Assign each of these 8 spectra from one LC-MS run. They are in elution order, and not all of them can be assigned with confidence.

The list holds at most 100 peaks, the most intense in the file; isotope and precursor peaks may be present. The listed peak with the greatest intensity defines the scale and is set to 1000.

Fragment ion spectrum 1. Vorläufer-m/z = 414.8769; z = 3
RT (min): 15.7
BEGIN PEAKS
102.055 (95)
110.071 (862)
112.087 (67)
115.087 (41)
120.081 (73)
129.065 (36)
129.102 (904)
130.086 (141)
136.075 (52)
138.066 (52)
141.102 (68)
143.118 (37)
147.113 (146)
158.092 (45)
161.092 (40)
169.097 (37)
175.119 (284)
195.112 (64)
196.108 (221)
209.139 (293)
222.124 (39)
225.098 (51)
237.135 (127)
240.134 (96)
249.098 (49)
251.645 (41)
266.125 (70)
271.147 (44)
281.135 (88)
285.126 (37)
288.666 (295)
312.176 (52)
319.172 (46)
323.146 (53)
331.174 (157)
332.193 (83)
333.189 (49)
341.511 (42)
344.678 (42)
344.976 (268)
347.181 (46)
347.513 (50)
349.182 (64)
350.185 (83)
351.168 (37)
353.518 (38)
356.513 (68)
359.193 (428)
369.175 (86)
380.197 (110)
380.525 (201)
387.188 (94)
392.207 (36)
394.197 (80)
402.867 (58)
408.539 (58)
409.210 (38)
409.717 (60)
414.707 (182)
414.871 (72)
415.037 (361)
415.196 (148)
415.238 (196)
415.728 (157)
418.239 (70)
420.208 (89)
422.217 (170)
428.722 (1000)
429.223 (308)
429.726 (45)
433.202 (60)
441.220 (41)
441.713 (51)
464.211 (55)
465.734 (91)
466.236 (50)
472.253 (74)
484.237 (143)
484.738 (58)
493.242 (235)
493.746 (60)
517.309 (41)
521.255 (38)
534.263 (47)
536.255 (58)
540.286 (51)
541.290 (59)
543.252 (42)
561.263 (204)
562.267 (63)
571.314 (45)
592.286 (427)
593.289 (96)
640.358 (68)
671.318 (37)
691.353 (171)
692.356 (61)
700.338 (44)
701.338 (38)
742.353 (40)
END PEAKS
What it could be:
  [Formyl]-TKEPAGENGRR (confidence 0.80)
Annotation: 102.055 a(1), 112.087 imm R-NH3, 158.092 y(1)-NH3, 175.119 y(1), 240.134 b(2)-H2O, 251.645 y(4)++, 344.678 y(6)++, 359.193 a(3), 369.175 b(3)-H2O, 380.197 y(7)++, 387.188 b(3), 420.208 y(8)-NH3++, 428.722 y(8)++, 429.223 y(8)++ isotope, 429.726 y(8)++ 2nd isotope, 484.237 b(4), 493.242 y(9)++, 493.746 y(9)++ isotope, 671.318 y(6)-NH3, 742.353 y(7)-NH3

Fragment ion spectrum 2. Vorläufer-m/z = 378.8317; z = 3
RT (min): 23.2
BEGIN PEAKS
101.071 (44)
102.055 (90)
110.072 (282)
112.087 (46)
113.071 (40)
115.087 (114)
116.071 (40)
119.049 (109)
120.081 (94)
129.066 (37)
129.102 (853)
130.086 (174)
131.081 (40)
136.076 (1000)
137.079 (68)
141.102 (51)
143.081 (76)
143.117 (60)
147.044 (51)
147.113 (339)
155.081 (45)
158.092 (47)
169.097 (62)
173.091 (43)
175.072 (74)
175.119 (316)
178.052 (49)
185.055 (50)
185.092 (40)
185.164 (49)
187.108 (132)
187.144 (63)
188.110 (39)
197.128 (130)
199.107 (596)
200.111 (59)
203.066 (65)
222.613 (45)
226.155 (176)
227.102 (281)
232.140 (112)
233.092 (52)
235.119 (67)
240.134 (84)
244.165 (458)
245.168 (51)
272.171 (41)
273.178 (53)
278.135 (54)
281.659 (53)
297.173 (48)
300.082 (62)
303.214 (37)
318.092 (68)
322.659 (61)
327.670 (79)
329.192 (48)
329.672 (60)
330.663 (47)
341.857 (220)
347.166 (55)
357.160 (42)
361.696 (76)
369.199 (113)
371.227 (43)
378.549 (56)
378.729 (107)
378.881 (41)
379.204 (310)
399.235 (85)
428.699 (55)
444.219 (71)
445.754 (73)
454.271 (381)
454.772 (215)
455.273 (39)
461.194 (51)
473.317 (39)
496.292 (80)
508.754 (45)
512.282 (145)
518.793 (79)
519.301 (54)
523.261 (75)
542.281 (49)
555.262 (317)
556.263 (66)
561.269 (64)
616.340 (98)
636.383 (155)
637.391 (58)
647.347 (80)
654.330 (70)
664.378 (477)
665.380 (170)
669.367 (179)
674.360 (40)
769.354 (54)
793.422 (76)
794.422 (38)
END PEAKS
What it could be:
  YDSDVGEH[Carbamidomethyl]R (confidence 0.75)
Annotation: 102.055 imm E, 110.072 imm H, 112.087 imm R-NH3, 136.076 imm Y, 137.079 imm Y isotope, 158.092 y(1)-NH3, 175.119 y(1), 278.135 y(4)++, 300.082 int DSD-H2O, 318.092 int DSD, 327.670 y(5)++, 369.199 y(2), 428.699 y(7)++, 555.262 y(4), 556.263 y(4) isotope, 654.330 y(5), 769.354 y(6)

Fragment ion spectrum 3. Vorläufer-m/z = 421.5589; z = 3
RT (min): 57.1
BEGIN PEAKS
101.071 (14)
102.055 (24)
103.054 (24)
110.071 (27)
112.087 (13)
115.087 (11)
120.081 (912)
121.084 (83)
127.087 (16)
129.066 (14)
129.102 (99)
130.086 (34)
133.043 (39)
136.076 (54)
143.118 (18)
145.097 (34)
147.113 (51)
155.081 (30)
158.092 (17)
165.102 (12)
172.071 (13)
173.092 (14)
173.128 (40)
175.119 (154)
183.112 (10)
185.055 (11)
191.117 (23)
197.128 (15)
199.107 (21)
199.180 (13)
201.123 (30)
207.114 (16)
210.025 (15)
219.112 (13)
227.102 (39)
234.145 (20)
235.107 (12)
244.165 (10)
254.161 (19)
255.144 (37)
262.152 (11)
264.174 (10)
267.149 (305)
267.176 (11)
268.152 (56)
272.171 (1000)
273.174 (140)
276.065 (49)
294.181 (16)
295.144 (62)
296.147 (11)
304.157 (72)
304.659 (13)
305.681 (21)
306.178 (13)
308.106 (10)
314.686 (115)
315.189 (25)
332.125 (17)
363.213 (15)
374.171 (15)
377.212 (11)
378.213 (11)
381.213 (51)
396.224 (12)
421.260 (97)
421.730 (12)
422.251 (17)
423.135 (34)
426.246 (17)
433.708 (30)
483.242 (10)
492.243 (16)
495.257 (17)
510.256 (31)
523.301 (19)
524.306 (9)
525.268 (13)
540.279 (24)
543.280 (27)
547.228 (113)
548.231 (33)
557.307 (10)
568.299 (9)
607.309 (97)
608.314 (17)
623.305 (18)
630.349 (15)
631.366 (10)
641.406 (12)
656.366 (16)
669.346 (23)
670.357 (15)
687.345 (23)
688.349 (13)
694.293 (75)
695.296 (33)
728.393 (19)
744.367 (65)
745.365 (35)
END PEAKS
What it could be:
  K[Formyl]KEEIPEFSK (confidence 0.55)
  KK[Formyl]EEIPEFSK (confidence 0.10)
  [Formyl]-KKEEIPEFSK (confidence 0.05)
Same sequence; the site is what is uncertain.
Annotation (first sequence): 102.055 imm E, 120.081 imm F, 121.084 imm F isotope, 129.102 a(1), 130.086 y(1)-NH3, 147.113 y(1), 199.107 b(3)-NH3++, 234.145 y(2), 304.157 y(5)++, 304.659 y(5)++ isotope, 374.171 int PEF, 377.212 b(6)++, 381.213 y(3), 396.224 b(3)-H2O, 492.243 y(4)-H2O, 510.256 y(4), 525.268 b(4)-H2O, 543.280 b(4), 607.309 y(5), 608.314 y(5) isotope, 656.366 b(5)

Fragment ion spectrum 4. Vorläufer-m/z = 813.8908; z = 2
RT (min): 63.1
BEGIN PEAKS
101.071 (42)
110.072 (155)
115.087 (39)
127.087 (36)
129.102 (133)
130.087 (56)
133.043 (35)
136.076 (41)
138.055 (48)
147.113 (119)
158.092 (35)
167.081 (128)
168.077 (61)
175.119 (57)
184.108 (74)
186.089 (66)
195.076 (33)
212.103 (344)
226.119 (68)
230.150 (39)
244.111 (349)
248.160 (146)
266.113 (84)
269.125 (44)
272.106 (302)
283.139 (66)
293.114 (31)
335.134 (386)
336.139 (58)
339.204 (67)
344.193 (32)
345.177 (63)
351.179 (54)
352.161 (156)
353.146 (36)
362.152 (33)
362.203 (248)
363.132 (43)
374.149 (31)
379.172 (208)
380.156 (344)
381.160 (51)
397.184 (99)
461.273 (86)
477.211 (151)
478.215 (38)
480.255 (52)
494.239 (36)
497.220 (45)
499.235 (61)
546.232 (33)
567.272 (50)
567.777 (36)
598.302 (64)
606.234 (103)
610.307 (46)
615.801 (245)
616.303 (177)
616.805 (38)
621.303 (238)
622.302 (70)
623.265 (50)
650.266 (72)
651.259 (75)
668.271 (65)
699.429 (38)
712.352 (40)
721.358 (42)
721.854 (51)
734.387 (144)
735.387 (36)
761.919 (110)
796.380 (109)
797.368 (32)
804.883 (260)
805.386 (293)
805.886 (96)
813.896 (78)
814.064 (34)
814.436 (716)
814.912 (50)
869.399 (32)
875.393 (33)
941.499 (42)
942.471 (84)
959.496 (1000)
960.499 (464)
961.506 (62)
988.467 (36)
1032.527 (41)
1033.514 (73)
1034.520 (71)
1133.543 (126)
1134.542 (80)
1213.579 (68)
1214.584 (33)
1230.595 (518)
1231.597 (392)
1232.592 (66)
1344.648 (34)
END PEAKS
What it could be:
  QGPNPC[Propionamide]PQLC[Carbamidomethyl]VNTK (confidence 0.90)
Annotation: 101.071 a(1), 129.102 y(1)-H2O, 130.087 y(1)-NH3, 133.043 imm C(cam), 147.113 y(1), 158.092 a(2), 168.077 b(2)-H2O, 184.108 int PN-CO, 186.089 b(2), 212.103 int PN, 226.119 int PQ, 230.150 y(2)-H2O, 244.111 int PC[Propionamide]-CO, 248.160 y(2), 266.113 b(3)-NH3, 269.125 int GPN, 272.106 int PC[Propionamide], 283.139 b(3), 339.204 int PQL, 344.193 y(3)-H2O, 345.177 y(3)-NH3, 362.203 y(3), 374.149 int C[Carbamidomethyl]VN, 379.172 b(4)-H2O, 380.156 b(4)-NH3, 381.160 b(4)-NH3 isotope, 397.184 b(4), 461.273 y(4), 477.211 b(5)-NH3, 478.215 b(5)-NH3 isotope, 480.255 y(8)++, 494.239 b(5), 497.220 int PC[Propionamide]PQ, 499.235 int PQLC[Carbamidomethyl], 567.272 y(9)++, 567.777 y(9)++ isotope, 598.302 int PQLC[Carbamidomethyl]V, 615.801 y(10)++, 616.303 y(10)++ isotope, 616.805 y(10)++ 2nd isotope, 621.303 y(5), 622.302 y(5) isotope, 650.266 b(6)-H2O, 651.259 b(6)-NH3, 668.271 b(6), 712.352 y(12)-H2O++, 721.358 y(12)++, 721.854 y(12)++ isotope, 734.387 y(6), 735.387 y(6) isotope, 804.883 prec-H2O++, 805.386 prec-NH3++, 805.886 prec-NH3++ isotope, 875.393 b(8)-H2O, 941.499 y(8)-H2O, 942.471 y(8)-NH3, 959.496 y(8), 960.499 y(8) isotope, 961.506 y(8) 2nd isotope, 988.467 b(9)-H2O, 1133.543 y(9), 1134.542 y(9) isotope, 1213.579 y(10)-NH3, 1214.584 y(10)-NH3 isotope, 1230.595 y(10), 1231.597 y(10) isotope, 1232.592 y(10) 2nd isotope, 1344.648 y(11)

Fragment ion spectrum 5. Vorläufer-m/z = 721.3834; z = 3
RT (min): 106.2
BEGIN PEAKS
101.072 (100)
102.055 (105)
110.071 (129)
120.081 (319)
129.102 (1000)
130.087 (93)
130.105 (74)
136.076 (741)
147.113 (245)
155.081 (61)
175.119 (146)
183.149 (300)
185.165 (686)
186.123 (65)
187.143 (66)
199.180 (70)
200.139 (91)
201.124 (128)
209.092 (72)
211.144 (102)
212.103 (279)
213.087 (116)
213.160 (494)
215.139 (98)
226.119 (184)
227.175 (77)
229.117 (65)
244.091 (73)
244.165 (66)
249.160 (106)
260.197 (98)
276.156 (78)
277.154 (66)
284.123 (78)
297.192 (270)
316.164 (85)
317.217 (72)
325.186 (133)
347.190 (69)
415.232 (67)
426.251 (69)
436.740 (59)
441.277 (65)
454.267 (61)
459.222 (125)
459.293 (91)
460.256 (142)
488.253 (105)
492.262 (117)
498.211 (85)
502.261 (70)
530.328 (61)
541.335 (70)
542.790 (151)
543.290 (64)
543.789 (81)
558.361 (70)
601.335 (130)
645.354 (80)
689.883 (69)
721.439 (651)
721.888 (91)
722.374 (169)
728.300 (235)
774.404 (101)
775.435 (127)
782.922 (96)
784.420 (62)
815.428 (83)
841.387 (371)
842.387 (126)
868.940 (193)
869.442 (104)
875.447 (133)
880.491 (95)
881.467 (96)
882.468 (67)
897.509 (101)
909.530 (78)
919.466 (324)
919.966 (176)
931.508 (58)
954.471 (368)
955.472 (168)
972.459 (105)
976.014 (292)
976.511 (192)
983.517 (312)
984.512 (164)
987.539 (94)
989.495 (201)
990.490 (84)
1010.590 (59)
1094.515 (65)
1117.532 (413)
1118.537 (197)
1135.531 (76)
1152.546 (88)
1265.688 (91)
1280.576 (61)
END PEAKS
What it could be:
  QDLKEGLLLYNTEN[Deamidated]NVGLK (confidence 0.90)
  QDLKEGLLLYNTENN[Deamidated]VGLK (confidence 0.05)
Same sequence; the site is what is uncertain.
Annotation (first sequence): 101.072 a(1), 102.055 imm E, 129.102 y(1)-H2O, 130.087 y(1)-NH3, 130.105 y(1)-H2O isotope, 136.076 imm Y, 147.113 y(1), 244.091 b(2), 260.197 y(2), 317.217 y(3), 530.328 y(5), 645.354 y(6), 774.404 y(7), 784.420 b(7), 875.447 y(8), 880.491 b(8)-NH3, 897.509 b(8), 972.459 y(9)-NH3, 989.495 y(9), 990.490 y(9) isotope, 1010.590 b(9), 1135.531 y(10)-NH3, 1152.546 y(10)

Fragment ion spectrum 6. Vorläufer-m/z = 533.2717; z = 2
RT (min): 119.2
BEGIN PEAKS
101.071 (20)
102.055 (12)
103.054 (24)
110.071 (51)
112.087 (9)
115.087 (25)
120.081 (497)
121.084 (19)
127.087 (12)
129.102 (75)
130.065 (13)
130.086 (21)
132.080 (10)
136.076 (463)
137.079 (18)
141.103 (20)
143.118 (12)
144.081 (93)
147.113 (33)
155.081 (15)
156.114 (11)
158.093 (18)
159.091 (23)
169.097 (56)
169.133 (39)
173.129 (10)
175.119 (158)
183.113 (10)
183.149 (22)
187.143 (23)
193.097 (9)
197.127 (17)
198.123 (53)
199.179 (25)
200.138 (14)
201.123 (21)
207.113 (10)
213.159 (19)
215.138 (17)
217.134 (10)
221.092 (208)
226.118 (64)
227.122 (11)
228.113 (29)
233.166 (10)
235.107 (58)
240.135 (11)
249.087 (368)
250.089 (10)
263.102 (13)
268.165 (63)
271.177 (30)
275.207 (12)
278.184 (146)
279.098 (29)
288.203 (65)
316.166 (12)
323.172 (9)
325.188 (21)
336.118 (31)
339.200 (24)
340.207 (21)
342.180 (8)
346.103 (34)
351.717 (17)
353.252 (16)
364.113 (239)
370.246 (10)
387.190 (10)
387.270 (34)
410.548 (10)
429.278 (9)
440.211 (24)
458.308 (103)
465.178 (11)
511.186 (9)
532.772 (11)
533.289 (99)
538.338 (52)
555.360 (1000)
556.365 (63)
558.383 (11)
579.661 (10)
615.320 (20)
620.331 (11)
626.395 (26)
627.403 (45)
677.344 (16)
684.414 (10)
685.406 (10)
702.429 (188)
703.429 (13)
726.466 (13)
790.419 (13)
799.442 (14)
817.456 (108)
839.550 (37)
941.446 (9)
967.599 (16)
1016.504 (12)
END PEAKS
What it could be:
  [Formyl]-GYDFPAVLR (confidence 0.85)
Annotation: 112.087 imm R-NH3, 120.081 imm F, 121.084 imm F isotope, 136.076 imm Y, 137.079 imm Y isotope, 141.103 int PA-CO, 158.093 y(1)-NH3, 169.097 int PA, 175.119 y(1), 213.159 int VL, 221.092 a(2), 235.107 int DF-CO, 249.087 b(2), 250.089 b(2) isotope, 263.102 int DF, 268.165 int PAV, 271.177 y(2)-NH3, 278.184 y(5)++, 279.098 int YD, 288.203 y(2), 316.166 int FPA, 336.118 a(3), 346.103 b(3)-H2O, 351.717 y(6)++, 364.113 b(3), 370.246 y(3)-NH3, 387.270 y(3), 458.308 y(4), 511.186 b(4), 538.338 y(5)-NH3, 555.360 y(5), 556.365 y(5) isotope, 685.406 y(6)-NH3, 702.429 y(6), 703.429 y(6) isotope, 799.442 y(7)-H2O, 817.456 y(7)

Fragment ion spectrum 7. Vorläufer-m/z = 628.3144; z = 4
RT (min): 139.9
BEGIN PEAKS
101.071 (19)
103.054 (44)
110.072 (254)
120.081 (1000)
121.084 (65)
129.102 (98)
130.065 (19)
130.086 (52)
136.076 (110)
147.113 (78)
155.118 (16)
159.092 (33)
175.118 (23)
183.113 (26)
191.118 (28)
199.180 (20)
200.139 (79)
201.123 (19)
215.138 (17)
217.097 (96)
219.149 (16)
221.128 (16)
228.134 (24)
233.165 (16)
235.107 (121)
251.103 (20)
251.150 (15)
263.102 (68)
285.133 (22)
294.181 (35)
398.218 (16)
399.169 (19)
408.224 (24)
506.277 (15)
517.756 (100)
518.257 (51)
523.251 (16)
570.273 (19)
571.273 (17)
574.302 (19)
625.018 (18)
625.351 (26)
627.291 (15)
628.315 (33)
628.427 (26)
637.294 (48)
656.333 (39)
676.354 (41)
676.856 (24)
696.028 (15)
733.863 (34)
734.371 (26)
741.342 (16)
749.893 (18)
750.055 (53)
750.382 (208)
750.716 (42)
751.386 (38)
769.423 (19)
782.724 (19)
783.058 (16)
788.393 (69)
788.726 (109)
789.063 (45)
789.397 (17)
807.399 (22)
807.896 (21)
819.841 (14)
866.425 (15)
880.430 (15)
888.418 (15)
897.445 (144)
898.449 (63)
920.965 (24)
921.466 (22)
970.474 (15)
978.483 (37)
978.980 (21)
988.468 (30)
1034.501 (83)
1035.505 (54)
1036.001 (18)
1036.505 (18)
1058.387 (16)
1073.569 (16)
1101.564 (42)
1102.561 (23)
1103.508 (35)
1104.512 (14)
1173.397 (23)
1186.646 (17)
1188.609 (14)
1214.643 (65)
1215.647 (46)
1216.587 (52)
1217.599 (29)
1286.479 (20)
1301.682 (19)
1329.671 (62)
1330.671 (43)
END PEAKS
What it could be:
  FDYD[Dehydrated]DERLLTIIHFINDNFK (confidence 0.25)
  FDYDD[Dehydrated]ERLLTIIHFINDNFK (confidence 0.25)
  FDYDDERLLT[Dehydrated]IIHFINDNFK (confidence 0.20)
  FDYDDE[Dehydrated]RLLTIIHFINDNFK (confidence 0.10)
Same sequence; the site is what is uncertain.
Annotation (first sequence): 110.072 imm H, 120.081 imm F, 121.084 imm F isotope, 129.102 y(1)-H2O, 130.086 y(1)-NH3, 136.076 imm Y, 147.113 y(1), 200.139 int IN-CO, 215.138 int LT, 228.134 int IN, 235.107 a(2), 251.150 int IH, 263.102 b(2), 285.133 int HF, 294.181 y(2), 398.218 int IHF, 408.224 y(3), 517.756 y(8)++, 518.257 y(8)++ isotope, 523.251 y(4), 574.302 y(9)++, 625.018 y(15)+++, 625.351 y(15)+++ isotope, 628.315 prec++++, 637.294 y(5), 750.055 y(18)+++, 750.382 y(6), 751.386 y(6) isotope, 788.393 y(19)+++, 788.726 b(19)+++, 789.063 b(19)+++ isotope, 789.397 b(19)+++ 2nd isotope, 807.399 b(13)++, 807.896 b(13)++ isotope, 880.430 y(7)-NH3, 897.445 y(7), 898.449 y(7) isotope, 1034.501 y(8), 1035.505 y(8) isotope, 1036.505 y(8) 2nd isotope

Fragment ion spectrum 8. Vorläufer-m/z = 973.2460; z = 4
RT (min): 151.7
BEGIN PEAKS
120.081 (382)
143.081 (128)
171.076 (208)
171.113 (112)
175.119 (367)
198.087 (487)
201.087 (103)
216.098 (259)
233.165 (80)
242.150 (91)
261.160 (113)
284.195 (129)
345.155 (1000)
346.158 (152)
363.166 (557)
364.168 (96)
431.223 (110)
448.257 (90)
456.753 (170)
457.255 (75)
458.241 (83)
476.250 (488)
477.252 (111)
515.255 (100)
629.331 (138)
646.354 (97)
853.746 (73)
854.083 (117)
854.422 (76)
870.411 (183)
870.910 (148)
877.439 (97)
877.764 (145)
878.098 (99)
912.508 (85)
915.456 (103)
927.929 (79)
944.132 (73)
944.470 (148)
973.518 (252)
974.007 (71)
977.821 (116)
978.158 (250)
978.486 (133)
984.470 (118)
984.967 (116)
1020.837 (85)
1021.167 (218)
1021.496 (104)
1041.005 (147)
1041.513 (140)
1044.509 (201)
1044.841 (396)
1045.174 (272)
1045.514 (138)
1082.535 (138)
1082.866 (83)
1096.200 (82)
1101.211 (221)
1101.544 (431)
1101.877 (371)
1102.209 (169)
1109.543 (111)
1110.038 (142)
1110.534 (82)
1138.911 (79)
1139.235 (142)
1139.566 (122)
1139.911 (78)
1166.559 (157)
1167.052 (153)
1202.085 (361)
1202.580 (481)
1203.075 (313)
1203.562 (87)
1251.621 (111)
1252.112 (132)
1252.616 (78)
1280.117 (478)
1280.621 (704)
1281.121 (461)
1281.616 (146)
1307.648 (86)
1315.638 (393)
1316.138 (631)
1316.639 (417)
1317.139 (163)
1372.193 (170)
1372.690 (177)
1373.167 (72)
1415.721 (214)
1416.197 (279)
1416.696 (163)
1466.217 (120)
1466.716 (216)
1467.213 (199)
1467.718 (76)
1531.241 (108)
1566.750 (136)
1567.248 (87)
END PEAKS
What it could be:
  [Carbamidomethyl]-GTFLLGLAETSLAGVANHLLDC[Carbamidomethyl]FIYEDQIRPQDR (confidence 0.40)
Annotation: 120.081 imm F, 171.113 int LG, 175.119 y(1), 198.087 b(2)-H2O, 201.087 int AE, 216.098 b(2), 233.165 int FL-CO, 242.150 int QI, 261.160 int FL, 284.195 int LLG, 345.155 b(3)-H2O, 346.158 b(3)-H2O isotope, 363.166 b(3), 364.168 b(3) isotope, 448.257 a(4), 456.753 y(7)++, 457.255 y(7)++ isotope, 458.241 b(4)-H2O, 476.250 b(4), 477.252 b(4) isotope, 515.255 y(4), 646.354 b(6), 853.746 y(21)+++, 854.083 y(21)+++ isotope, 854.422 y(21)+++ 2nd isotope, 870.411 y(13)++, 870.910 y(13)++ isotope, 877.439 y(22)+++, 912.508 y(7), 927.929 y(14)++, 944.132 y(24)+++, 944.470 y(24)+++ isotope, 977.821 y(25)+++, 978.158 y(25)+++ isotope, 978.486 y(25)+++ 2nd isotope, 984.470 y(15)++, 984.967 y(15)++ isotope, 1020.837 y(26)+++, 1021.167 y(26)+++ isotope, 1021.496 y(26)+++ 2nd isotope, 1041.005 y(16)++, 1041.513 y(16)++ isotope, 1044.509 y(27)+++, 1044.841 y(27)+++ isotope, 1045.174 y(27)+++ 2nd isotope, 1045.514 y(27)+++ 3rd isotope, 1101.211 y(29)+++, 1101.544 y(29)+++ isotope, 1101.877 y(29)+++ 2nd isotope, 1102.209 y(29)+++ 3rd isotope, 1109.543 y(17)++, 1110.038 y(17)++ isotope, 1110.534 y(17)++ 2nd isotope, 1138.911 y(30)+++, 1139.235 y(30)+++ isotope, 1139.566 y(30)+++ 2nd isotope, 1139.911 y(30)+++ 3rd isotope, 1166.559 y(18)++, 1167.052 y(18)++ isotope, 1202.085 y(19)++, 1202.580 y(19)++ isotope, 1203.075 y(19)++ 2nd isotope, 1251.621 y(20)++, 1280.117 y(21)++, 1280.621 y(21)++ isotope, 1281.121 y(21)++ 2nd isotope, 1281.616 y(21)++ 3rd isotope, 1315.638 y(22)++, 1316.138 y(22)++ isotope, 1316.639 y(22)++ 2nd isotope, 1317.139 y(22)++ 3rd isotope, 1372.193 y(23)++, 1372.690 y(23)++ isotope, 1415.721 y(24)++, 1466.217 y(25)++, 1466.716 y(25)++ isotope, 1467.213 y(25)++ 2nd isotope, 1467.718 y(25)++ 3rd isotope

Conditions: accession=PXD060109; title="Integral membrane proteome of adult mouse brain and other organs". Species sampled: Mus musculus. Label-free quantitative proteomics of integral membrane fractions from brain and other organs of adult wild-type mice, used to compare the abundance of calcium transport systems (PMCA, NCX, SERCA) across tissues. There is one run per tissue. Conditions of this sample: genotype: wild type; material: lung; extract: integral membrane fraction (carbonate-extracted); time: adult. enzyme=trypsin.